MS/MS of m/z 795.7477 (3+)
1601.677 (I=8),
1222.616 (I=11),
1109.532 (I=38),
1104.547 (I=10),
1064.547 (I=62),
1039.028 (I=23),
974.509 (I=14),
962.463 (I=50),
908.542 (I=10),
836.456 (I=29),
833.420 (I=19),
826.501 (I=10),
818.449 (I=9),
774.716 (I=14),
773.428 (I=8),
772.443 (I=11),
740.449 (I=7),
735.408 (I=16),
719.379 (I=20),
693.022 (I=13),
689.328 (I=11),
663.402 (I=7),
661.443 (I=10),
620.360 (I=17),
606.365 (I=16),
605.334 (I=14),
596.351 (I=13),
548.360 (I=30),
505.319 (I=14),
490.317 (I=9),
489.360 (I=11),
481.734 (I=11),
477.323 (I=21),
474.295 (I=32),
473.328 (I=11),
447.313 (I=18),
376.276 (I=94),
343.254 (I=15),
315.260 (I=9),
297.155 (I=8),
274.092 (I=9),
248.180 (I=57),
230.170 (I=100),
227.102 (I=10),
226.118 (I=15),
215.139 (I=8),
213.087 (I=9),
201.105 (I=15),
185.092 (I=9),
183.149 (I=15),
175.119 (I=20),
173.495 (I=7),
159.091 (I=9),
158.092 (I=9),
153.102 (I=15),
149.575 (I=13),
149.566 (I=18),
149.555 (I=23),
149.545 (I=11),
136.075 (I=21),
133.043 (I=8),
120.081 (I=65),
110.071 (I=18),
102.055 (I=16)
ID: [TMT6plex]-LMMNNEFIVPMTEETK[TMT6plex]
Assignment confidence: 0.99
Also possible: n/a
Modifications: a TMT 6/10/11-plex tag on the N-terminus and a TMT 6/10/11-plex tag on K16
Chemical formula: C99[13C]8H175N21[15N]2O31S3
Calculated monoisotopic mass: 2384.2196 Da
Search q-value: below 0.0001
Order not fixed by the main ion series: P10-M11
Peak identities:
E immonium: 102.06
F immonium: 120.08
intact tag: 230.17
a1: 315.26
b1: 343.25
y1: 376.28
b2: 474.30
y2: 477.32
b3: 605.33
y3: 606.37
b4: 719.38
y4: 735.41
y5-H2O: 818.45
b5: 833.42
y5: 836.46
b6: 962.46
y7: 1064.55
b7: 1109.53
b8: 1222.62

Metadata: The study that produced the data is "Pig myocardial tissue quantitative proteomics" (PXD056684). Derived from Sus scrofa domesticus. Sample conditions: strain: Large White; material: myocardial tissue. Enzyme used for proteolysis: trypsin. Tandem mass spectra were obtained on Orbitrap Fusion by means of HCD fragmentation.